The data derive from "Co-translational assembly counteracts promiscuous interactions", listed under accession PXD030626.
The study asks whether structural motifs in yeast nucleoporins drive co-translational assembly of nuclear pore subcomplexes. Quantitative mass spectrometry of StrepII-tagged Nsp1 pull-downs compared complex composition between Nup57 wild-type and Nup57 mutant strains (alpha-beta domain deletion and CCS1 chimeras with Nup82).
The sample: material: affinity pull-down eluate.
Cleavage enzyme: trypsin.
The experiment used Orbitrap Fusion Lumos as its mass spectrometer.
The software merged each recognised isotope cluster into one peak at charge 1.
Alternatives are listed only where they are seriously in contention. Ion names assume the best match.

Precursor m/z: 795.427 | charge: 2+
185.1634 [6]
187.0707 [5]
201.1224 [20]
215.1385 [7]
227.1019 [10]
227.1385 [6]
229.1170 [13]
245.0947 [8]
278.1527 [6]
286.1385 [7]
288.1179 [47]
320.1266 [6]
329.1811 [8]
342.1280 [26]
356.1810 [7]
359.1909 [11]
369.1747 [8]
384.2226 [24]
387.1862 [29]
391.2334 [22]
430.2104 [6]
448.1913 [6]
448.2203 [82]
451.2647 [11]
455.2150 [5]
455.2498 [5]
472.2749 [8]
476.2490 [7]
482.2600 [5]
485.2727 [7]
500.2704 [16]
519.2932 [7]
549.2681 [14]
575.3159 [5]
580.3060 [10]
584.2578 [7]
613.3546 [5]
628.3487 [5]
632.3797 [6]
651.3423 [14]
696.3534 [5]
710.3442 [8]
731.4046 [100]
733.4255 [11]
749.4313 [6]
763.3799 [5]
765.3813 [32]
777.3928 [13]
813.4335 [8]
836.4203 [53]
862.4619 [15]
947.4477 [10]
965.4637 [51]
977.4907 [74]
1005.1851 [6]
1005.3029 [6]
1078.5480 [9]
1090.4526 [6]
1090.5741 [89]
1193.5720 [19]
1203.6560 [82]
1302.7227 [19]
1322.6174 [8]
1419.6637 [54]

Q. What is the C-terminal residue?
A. The residue is lysine (K).

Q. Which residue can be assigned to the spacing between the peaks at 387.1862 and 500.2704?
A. The two peaks differ by 113.0842; this matches leucine or isoleucine (L/I), residue mass 113.0841.

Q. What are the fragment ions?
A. y9 (1090.5741) | y10 (1203.6560) | y8 (977.4907) | b3 (288.1179) | b4 (387.1862) | y3 (391.2334) | y11 (1302.7227) | b5 (500.2704) | y7 (862.4619) | y6 (733.4255) | a4 (359.1909) | b4-18 (369.1747) | a5 (472.2749) | internal GEV (286.1385) | y4 (519.2932) | y2 (278.1527) | y5 (632.3797) | b5-18 (482.2600) | b6 (613.3546)

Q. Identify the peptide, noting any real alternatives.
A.
* TGEVLLDETLQLMK (prob. 0.99)

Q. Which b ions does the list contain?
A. b3, b4, b5 and b6.

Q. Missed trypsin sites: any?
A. Zero.